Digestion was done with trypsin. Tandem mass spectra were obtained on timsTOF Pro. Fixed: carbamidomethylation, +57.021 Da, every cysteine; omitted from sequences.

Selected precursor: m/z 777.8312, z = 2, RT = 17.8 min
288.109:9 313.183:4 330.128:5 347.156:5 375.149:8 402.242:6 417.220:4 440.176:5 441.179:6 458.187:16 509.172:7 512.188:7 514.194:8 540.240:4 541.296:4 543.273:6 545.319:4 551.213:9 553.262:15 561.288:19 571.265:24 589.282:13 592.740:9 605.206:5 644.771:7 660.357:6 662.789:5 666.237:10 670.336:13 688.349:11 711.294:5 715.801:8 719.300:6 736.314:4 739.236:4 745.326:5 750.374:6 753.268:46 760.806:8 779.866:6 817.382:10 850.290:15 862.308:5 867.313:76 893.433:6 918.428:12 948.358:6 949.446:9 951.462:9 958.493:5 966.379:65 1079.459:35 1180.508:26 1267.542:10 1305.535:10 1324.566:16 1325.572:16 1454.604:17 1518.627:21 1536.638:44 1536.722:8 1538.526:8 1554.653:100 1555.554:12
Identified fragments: 551.213 [y4+]; 666.237 [y5+ +D]; 753.268 [y6+ +S]; 867.313 [y7+ +N]; 966.379 [y8+ +V]; 1079.459 [y9+ +L]; 540.240 [y9++]; 1180.508 [y10+ +T]; 1267.542 [y11+ +S]; 1324.566 [y12+ +G]; 662.789 [y12++]; 375.149 [b4+]; 589.282 [b6+ +TL]; 688.349 [b7+ +V]; 850.290 [y7-NH3+]; 458.187 [b5-H2O+]; 571.265 [b6-H2O+]; 670.336 [b7-H2O+]; 347.156 [a4+]; 561.288 [a6+]; 660.357 [a7+]; 1554.653 [parent+]; 1325.572 [y12+ isotope]
Leading candidate: TEGSTLVNSDCDEK
Est. probability: 99%
Formula: C60H99N17O29S | Theoretical neutral mass: 1553.6515 Da | Precursor mass error: -2.4 ppm | Backbone bonds with an ion: 9 of 13 | Measured neutral mass: 1553.648 Da
Further peaks fit a co-eluting peptide: TM[+15.9949]MEQTADDVQNR (2+), giving 417.220 [y3+]; 509.172 [b4+]; 817.382 [y7+]; 918.428 [y8+]